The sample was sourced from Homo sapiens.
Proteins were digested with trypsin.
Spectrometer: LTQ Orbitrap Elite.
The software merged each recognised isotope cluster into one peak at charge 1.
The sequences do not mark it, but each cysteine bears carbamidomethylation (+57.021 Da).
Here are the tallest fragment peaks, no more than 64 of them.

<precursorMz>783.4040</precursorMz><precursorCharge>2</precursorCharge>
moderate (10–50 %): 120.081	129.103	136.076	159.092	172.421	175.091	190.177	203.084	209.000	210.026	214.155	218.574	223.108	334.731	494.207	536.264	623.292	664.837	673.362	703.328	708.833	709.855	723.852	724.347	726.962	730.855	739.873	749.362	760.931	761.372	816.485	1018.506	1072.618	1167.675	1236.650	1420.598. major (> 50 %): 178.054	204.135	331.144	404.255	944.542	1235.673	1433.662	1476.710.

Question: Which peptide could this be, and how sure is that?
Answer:
* MAQYQQADLISLGK (confident)

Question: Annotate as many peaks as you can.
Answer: 129.10: y1-H2O, 136.08: imm(Y), 175.09: a2, 203.08: b2, 204.14: y2, 331.14: b3, 404.26: y4, 494.21: b4, 673.36: y12-H2O 2+, 816.49: y8, 944.54: y9, 1072.62: y10, 1235.67: y11

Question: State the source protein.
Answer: PAN2-PAN3 deadenylation complex subunit PAN3 (PAN3, Q58A45), residues 679 to 692.

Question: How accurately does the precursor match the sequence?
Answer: Error in ppm: +1.0 (calculated m/z 783.4032).

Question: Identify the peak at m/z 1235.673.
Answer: The peak at m/z 1235.673 comes from y11, that is, the last 11 residues (YQQADLISLGK), charge 1+.